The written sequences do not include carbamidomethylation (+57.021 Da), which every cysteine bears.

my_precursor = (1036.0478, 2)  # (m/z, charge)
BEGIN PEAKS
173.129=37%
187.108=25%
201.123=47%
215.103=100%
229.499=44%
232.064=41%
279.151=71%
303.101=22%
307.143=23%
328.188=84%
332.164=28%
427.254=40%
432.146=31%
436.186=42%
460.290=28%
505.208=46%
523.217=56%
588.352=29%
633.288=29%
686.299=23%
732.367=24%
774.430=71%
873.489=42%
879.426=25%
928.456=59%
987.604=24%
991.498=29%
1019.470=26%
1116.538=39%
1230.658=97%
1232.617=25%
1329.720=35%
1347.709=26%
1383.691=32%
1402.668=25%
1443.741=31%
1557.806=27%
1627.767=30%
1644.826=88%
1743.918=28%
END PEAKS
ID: DVIVSNNVEDIVWQAITR (confidence 0.99)
PTMs: none | Chemical formula: C91H147N25O30 | Precursor error: +3.1 ppm | Intensity explained: 44% | Cleavages seen: 11 of 17 | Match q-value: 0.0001 | Observed mass: 2070.081 Da | Residues whose order the peaks leave open: D1-V2, E9-I11, A15-R18
Peak annotations: 460.290: y_4 | 588.352: y_5 | 774.430: y_6 | 873.489: y_7 | 1230.658: y_10 | 1329.720: y_11 | 1443.741: y_12 | 1557.806: y_13 | 1644.826: y_14 | 1743.918: y_15 | 215.103: b_2 | 328.188: b_3 | 427.254: b_4 | 187.108: a_2

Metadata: The study characterises S-adenosylmethionine synthetase (PfSAMS) of Plasmodium falciparum with a conditional knockdown and proximity-dependent biotin identification (BioID). Parasite lines expressing PfSAMS fused to GFP-BirA were biotin-labelled, and biotinylated proteins from schizonts or gametocytes were enriched on streptavidin and compared with controls to define the PfSAMS interaction network. Sample conditions: organism: Plasmodium falciparum; strain: NF54; extract: streptavidin pull-down of biotinylated proteins; method: nanoLC-MS/MS Orbitrap Exploris 480 DDA positive mode. Proteolytic enzyme: trypsin. Fragment ions were generated by HCD.